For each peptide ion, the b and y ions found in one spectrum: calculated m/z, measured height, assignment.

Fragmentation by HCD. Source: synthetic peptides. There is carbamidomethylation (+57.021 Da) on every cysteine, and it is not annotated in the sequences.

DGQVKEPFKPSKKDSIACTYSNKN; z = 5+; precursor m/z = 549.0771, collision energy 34
131.0815 <14> "y2^2+" | 133.0608 <802> "y1" | 173.0557 <150> "b2" | 231.6190 <68> "y4^2+"
261.1557 <367> "y2" | 301.1143 <435> "b3" | 313.1506 <295> "y5^2+" | 329.1638 <20> "b6^2+"
363.6745 <14> "y6^2+" | 375.1987 <187> "y3" | 376.2012 <38> "b10^3+" | 377.6901 <35> "b7^2+"
400.1827 <156> "b4" | 462.2307 <999> "y4" | 490.6086 <32> "b13^3+" | 515.2719 <25> "b9^2+"
528.2776 <59> "b5" | 528.9509 <15> "b14^3+" | 563.7982 <27> "b10^2+" | 595.6562 <79> "b16^3+"
619.3353 <270> "b17^3+" | 625.2940 <202> "y5" | 657.3203 <248> "b6" | 671.3617 <32> "b12^2+"
672.6788 <50> "b18^3+" | 706.3614 <69> "b19^3+" | 726.3417 <63> "y6" | 754.3730 <34> "b7"
901.4414 <109> "b8" | 928.4993 <33> "b17^2+" | 1029.5364 <21> "b9"

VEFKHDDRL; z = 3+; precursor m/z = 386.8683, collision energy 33
132.1019 <31> "y1" | 229.1183 <47> "b2" | 288.2030 <221> "y2" | 328.1616 <507> "y5^2+"
392.2090 <151> "y6^2+" | 403.2299 <499> "y3" | 465.7432 <95> "y7^2+" | 518.2569 <478> "y4"
530.2645 <69> "y8^2+" | 655.3158 <999> "y5" | 783.4108 <167> "y6"

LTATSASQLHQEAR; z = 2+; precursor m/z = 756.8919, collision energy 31
175.1190 <219> "y1" | 215.1390 <260> "b2" | 246.1561 <361> "y2" | 286.1761 <79> "b3"
375.1987 <214> "y3" | 474.2558 <46> "b5" | 484.7491 <117> "y8^2+" | 503.2572 <442> "y4"
520.2676 <117> "y9^2+" | 545.2930 <62> "b6" | 563.7836 <226> "y10^2+" | 614.3074 <476> "y11^2+"
634.3175 <86> "b12^2+" | 640.3162 <857> "y5" | 649.8260 <503> "y12^2+" | 700.3499 <460> "y13^2+"
753.4002 <499> "y6" | 760.3835 <42> "b8" | 873.4677 <88> "b9" | 881.4588 <356> "y7"
968.4908 <999> "y8" | 1010.5266 <77> "b10" | 1039.5280 <628> "y9" | 1126.5599 <842> "y10"
1138.5851 <53> "b11" | 1227.6077 <468> "y11" | 1267.6277 <85> "b12" | 1298.6448 <475> "y12"
1399.6924 <78> "y13"

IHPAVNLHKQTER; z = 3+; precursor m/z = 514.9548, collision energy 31
175.1190 <24> "y1" | 251.1503 <319> "b2" | 304.1616 <4> "y2" | 316.6794 <1> "b6^2+"
331.1850 <4> "y5^2+" | 348.2030 <2> "b3" | 399.7145 <12> "y6^2+" | 405.2092 <13> "y3"
441.7509 <1> "b8^2+" | 456.2565 <5> "y7^2+" | 513.2780 <26> "y8^2+" | 533.2678 <37> "y4"
562.8122 <62> "y9^2+" | 598.3307 <56> "y10^2+" | 632.3515 <26> "b6" | 646.8571 <999> "y11^2+"
661.3628 <52> "y5" | 715.3866 <4> "y12^2+" | 745.4355 <3> "b7" | 798.4217 <62> "y6"
911.5057 <20> "y7" | 1025.5487 <31> "y8" | 1124.6171 <9> "y9" | 1195.6542 <4> "y10"

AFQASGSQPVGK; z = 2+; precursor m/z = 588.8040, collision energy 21
147.1128 <139> "y1" | 204.1343 <533> "y2" | 219.1128 <391> "b2" | 347.1714 <638> "b3"
400.2554 <425> "y4" | 418.2085 <496> "b4" | 479.7513 <957> "y10^2+" | 505.2405 <350> "b5"
672.3675 <481> "y7" | 759.3995 <885> "y8" | 777.3526 <211> "b8" | 830.4366 <999> "y9"

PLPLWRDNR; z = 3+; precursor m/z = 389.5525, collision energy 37
175.1190 <469> "y1" | 211.1441 <392> "b2" | 280.6486 <18> "y4^2+" | 289.1619 <957> "y2"
373.6883 <186> "y5^2+" | 404.1888 <208> "y3" | 430.2303 <259> "y6^2+" | 478.7567 <999> "y7^2+"
535.2987 <141> "y8^2+" | 560.2899 <13> "y4" | 746.3693 <23> "y5" | 859.4533 <22> "y6"

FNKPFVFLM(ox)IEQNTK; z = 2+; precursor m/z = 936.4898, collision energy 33
147.1128 <250> "y1" | 248.1605 <340> "y2" | 262.1186 <851> "b2" | 362.2034 <410> "y3"
390.2136 <191> "b3" | 487.2664 <200> "b4" | 490.2620 <450> "y4" | 619.3046 <680> "y5"
634.3348 <93> "b5" | 732.3887 <536> "y6" | 733.4032 <360> "b6" | 741.8867 <162> "y12^2+"
805.9342 <290> "y13^2+" | 863.4371 <77> "b14^2+" | 879.4241 <430> "y7" | 992.5081 <384> "y8"
1139.5765 <656> "y9" | 1140.5911 <214> "b9" | 1238.6449 <180> "y10" | 1385.7134 <166> "y11"
1482.7661 <999> "y12"

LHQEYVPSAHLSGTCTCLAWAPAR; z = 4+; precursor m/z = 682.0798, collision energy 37
172.1080 <27> "y3^2+" | 175.1190 <228> "y1" | 246.1561 <22> "y2" | 251.1503 <685> "b2"
300.6663 <16> "y5^2+" | 336.1610 <23> "b5^2+" | 343.2088 <424> "y3" | 379.2088 <198> "b3"
385.6952 <22> "b6^2+" | 414.2459 <594> "y4" | 508.2514 <141> "b4" | 581.7856 <87> "b10^2+"
600.3253 <999> "y5" | 638.3276 <50> "b11^2+" | 671.3624 <678> "y6" | 681.8437 <44> "b12^2+"
710.3544 <36> "b13^2+" | 760.8782 <96> "b14^2+" | 770.3832 <304> "b6" | 784.4464 <210> "y7"
827.3877 <18> "b22^3+" | 840.8936 <24> "b15^2+" | 867.4359 <15> "b7" | 891.4174 <16> "b16^2+"
944.4771 <56> "y8" | 971.4327 <18> "b17^2+" | 978.4644 <8> "y18^2+" | 1025.5051 <44> "b9"
1045.5248 <9> "y9" | 1162.5640 <31> "b10" | 1275.6481 <16> "b11" | 1450.6566 <8> "y13"

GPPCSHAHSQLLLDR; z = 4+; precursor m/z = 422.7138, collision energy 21
155.0815 <82> "b2" | 175.1190 <25> "y1" | 258.6606 <10> "y4^2+" | 290.1459 <16> "y2"
354.1501 <17> "b7^2+" | 403.2299 <132> "y3" | 491.2774 <11> "y8^2+" | 511.9245 <999> "y13^3+"
516.3140 <58> "y4" | 530.2249 <63> "b10^2+" | 544.2755 <23> "y14^3+" | 586.7669 <112> "b11^2+"
629.3981 <31> "y5" | 638.8415 <28> "y11^2+" | 643.3090 <15> "b12^2+" | 718.8568 <22> "y12^2+"

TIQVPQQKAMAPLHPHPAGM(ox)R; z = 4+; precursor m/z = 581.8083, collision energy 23
175.1190 <6> "y1" | 215.1390 <227> "b2" | 343.1976 <101> "b3" | 391.1923 <27> "y7^2+"
442.2660 <36> "b4" | 459.7218 <6> "y8^2+" | 497.7876 <12> "b9^2+" | 510.5991 <7> "y14^3+"
547.2657 <11> "y5" | 564.7902 <68> "y10^2+" | 600.3088 <43> "y11^2+" | 628.3224 <441> "y17^3+"
649.3525 <50> "b18^3+" | 661.3452 <214> "y18^3+" | 665.8290 <44> "y12^2+" | 701.3475 <25> "y13^2+"
704.0314 <999> "y19^3+" | 717.3715 <12> "b20^3+" | 781.3774 <24> "y7" | 941.9800 <30> "y17^2+"

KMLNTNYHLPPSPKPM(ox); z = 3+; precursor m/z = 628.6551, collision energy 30
166.0532 <149> "y1" | 260.1427 <19> "b2" | 263.1060 <252> "y2" | 336.6729 <135> "y6^2+"
373.2268 <17> "b3" | 385.1993 <999> "y7^2+" | 391.2010 <17> "y3" | 488.2537 <231> "y4"
501.7449 <495> "b8^2+" | 558.2869 <126> "b9^2+" | 575.2858 <52> "y5" | 606.8134 <18> "b10^2+"
672.3385 <223> "y6" | 699.3477 <18> "y12^2+" | 702.3604 <26> "b6" | 756.3692 <27> "y13^2+"
769.3913 <705> "y7" | 811.4296 <30> "b14^2+" | 812.9113 <44> "y14^2+" | 865.4236 <258> "b7"
878.4315 <50> "y15^2+" | 882.4753 <58> "y8" | 1002.4825 <111> "b8" | 1115.5667 <212> "b9"

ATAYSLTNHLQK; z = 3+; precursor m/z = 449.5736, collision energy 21
147.1128 <48> "y1" | 173.0921 <259> "b2" | 244.1292 <13> "b3" | 275.1714 <26> "y2"
370.7061 <8> "y6^2+" | 388.2554 <19> "y3" | 427.2481 <51> "y7^2+" | 470.7642 <253> "y8^2+"
480.2327 <30> "b9^2+" | 525.3143 <17> "y4" | 552.2958 <446> "y9^2+" | 587.8144 <999> "y10^2+"
600.8040 <10> "b11^2+" | 638.3383 <192> "y11^2+" | 639.3573 <65> "y5" | 740.4050 <90> "y6"
853.4890 <31> "y7" | 940.5211 <96> "y8"

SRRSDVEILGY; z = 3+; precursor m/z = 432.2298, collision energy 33
182.0812 <367> "y1" | 239.1026 <159> "y2" | 244.1404 <12> "b2" | 301.6539 <238> "b5^2+"
351.1881 <22> "b6^2+" | 415.7094 <999> "b7^2+" | 472.2514 <307> "b8^2+" | 528.7935 <113> "b9^2+"
557.3042 <97> "b10^2+" | 830.4115 <50> "b7" | 943.4955 <22> "b8"